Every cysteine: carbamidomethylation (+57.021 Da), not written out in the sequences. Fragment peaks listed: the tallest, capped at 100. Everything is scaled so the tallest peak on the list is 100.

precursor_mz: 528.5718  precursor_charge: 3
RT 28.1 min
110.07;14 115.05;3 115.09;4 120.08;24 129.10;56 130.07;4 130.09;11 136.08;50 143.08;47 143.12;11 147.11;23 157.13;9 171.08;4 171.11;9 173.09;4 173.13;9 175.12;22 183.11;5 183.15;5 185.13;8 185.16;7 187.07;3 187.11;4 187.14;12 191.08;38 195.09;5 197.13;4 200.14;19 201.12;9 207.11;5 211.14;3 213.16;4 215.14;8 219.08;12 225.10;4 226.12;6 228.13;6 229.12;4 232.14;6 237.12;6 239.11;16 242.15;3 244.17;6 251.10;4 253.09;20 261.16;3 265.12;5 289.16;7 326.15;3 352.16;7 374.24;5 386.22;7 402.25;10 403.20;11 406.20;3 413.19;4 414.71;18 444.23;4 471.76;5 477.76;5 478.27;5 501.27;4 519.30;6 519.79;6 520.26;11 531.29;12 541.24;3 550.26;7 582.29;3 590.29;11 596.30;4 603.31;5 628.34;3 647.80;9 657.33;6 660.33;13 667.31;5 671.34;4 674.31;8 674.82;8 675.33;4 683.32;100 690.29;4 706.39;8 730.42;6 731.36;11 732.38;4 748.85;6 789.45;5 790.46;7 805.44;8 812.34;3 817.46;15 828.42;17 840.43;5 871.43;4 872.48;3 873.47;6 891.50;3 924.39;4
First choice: SMADREYAEELNR
Estimated probability: 0.90
Lower-ranked matches: none
Modifications: none | Chemical formula: C64H102N20O25S | Mass error: -6.9 ppm | Share of listed intensity explained: 33% | Backbone bonds with an ion: 11 of 12 | Measured neutral mass: 1582.694 Da | Residues whose order the peaks leave open: R5-E6
Fragment matches: 175.12 y1 +R; 289.16 y2 +N; 402.25 y3 +L; 531.29 y4 +E; 660.33 y5 +E; 731.36 y6 +A; 590.29 y9++ +REY; 647.80 y10++ +D; 683.32 y11++ +A; 748.85 y12++ +M; 219.08 b2 +SM; 690.29 b6; 924.39 b8 +YA; 674.31 y11-H2O++; 674.82 y11-NH3++; 191.08 a2; 136.08 Imm-Y

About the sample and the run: Protein digestion was performed with trypsin.